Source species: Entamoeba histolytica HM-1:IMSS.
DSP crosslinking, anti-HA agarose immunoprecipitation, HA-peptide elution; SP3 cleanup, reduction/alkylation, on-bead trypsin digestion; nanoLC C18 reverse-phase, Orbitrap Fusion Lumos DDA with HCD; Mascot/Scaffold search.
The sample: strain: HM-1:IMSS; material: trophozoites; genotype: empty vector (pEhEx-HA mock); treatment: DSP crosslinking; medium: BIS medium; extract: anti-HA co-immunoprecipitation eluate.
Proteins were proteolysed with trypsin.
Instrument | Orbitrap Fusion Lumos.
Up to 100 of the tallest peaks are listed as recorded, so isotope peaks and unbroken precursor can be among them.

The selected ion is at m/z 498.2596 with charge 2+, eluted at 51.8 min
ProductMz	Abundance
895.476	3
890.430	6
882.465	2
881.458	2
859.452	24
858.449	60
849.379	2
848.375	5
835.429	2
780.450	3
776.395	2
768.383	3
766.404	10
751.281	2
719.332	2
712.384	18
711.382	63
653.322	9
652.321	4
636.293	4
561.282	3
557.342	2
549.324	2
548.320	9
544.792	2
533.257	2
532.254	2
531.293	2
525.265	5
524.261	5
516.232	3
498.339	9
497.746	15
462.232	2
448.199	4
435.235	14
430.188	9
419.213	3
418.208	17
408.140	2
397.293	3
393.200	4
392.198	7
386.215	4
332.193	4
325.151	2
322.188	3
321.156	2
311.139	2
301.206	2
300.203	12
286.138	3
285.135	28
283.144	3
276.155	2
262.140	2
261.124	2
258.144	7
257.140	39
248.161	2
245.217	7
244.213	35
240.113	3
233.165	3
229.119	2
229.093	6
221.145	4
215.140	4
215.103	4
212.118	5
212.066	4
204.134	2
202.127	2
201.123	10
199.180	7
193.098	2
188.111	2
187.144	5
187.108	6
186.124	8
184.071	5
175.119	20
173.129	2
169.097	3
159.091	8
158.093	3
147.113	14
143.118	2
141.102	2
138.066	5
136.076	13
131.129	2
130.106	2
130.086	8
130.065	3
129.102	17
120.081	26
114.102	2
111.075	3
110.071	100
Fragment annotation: immonium H = 110.07; immonium H M+1 = 111.08; immonium F = 120.08; immonium Y = 136.08; y1-NH3 = 158.09; y1 = 175.12; a2 = 257.14; a2 M+1 = 258.14; internal-PY = 261.12; internal-FY-CO = 283.14; b2 = 285.14; b2 M+1 = 286.14; internal-FY = 311.14; y2-NH3 = 321.16; y3-NH3 = 418.21; y3-NH3 M+1 = 419.21; b3-H2O = 430.19; y3 = 435.24; b3 = 448.20; y4-NH3 = 531.29; y4 = 548.32; y4 M+1 = 549.32; b4 = 561.28; y5 = 711.38; y5 M+1 = 712.38; y6 = 858.45; y6 M+1 = 859.45
Assignment: HFYLPYR
Posterior probability: 99%
Intensity explained: 58%
Backbone bonds with an ion: 5 of 6
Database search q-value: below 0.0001
Measured neutral mass: 994.505 Da